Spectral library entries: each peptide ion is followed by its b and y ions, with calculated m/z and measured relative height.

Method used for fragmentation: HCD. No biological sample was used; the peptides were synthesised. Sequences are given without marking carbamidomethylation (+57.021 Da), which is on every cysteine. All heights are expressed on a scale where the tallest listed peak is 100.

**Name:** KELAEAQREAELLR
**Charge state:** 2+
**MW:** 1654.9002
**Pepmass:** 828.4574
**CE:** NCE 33
(175.1190 100%) "y1", (258.1448 9%) "b2", (288.2030 10%) "y2", (371.2289 11%) "b3", (401.2871 41%) "y3", (442.2660 6%) "b4",
(507.7882 4%) "y8++", (530.3297 5%) "y4", (543.3067 44%) "y9++", (563.7962 3%) "b10++", (571.3086 7%) "b5", (601.3668 23%) "y5",
(607.8280 4%) "y10++", (628.3175 23%) "b11++", (642.3457 5%) "b6", (643.3466 9%) "y11++", (684.8595 19%) "b12++", (699.8886 87%) "y12++",
(730.4094 15%) "y6", (741.4016 9%) "b13++", (764.4099 14%) "y13++", (770.4043 2%) "b7", (886.5105 2%) "y7", (926.5054 5%) "b8",
(1014.5691 3%) "y8", (1055.5480 6%) "b9", (1085.6062 4%) "y9", (1255.6277 17%) "b11", (1368.7118 5%) "b12", (1481.7958 9%) "b13"
$$$$

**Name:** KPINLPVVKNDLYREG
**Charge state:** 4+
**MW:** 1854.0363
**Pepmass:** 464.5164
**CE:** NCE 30
(226.1550 3%) "b2", (227.1446 1%) "b4++", (262.6268 1%) "y4++", (332.2130 3%) "b6++", (339.2391 6%) "b3", (361.1830 6%) "y3",
(430.5665 43%) "y11+++", (453.2820 56%) "b4", (497.7513 16%) "y8++", (524.2463 36%) "y4", (547.2855 32%) "y9++", (566.3661 40%) "b5",
(596.8196 27%) "y10++", (609.8639 14%) "b11++", (637.3304 13%) "y5", (645.3461 100%) "y11++", (752.3574 6%) "y6", (762.4872 2%) "b7",
(861.5557 2%) "b8", (866.4003 19%) "y7", (994.4952 10%) "y8", (1093.5636 7%) "y9", (1192.6321 1%) "y10"
$$$$

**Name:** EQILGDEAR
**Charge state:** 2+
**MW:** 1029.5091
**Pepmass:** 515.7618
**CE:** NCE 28
(175.1190 5%) "y1", (246.1561 7%) "y2", (258.1085 30%) "b2", (330.6692 3%) "y6++", (371.1925 10%) "b3", (375.1987 10%) "y3",
(387.2112 2%) "y7++", (490.2256 10%) "y4", (547.2471 100%) "y5", (660.3311 85%) "y6", (773.4152 49%) "y7"
$$$$

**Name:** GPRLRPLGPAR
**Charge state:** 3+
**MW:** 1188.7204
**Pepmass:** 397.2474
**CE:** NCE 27
(155.0815 9%) "b2", (172.1080 9%) "y3++", (175.1190 50%) "y1", (200.6188 7%) "y4++", (246.1561 4%) "y2", (290.6875 87%) "b5++",
(305.6872 35%) "y6++", (311.1826 8%) "b3", (339.2139 2%) "b6++", (343.2088 28%) "y3", (383.7378 14%) "y7++", (395.7560 5%) "b7++",
(400.2303 100%) "y4", (424.2667 47%) "b4", (440.2798 54%) "y8++", (472.7931 6%) "b9++", (508.3116 65%) "b10++", (513.3143 16%) "y5",
(518.3303 6%) "y9++", (580.3678 5%) "b5", (610.3671 48%) "y6"
$$$$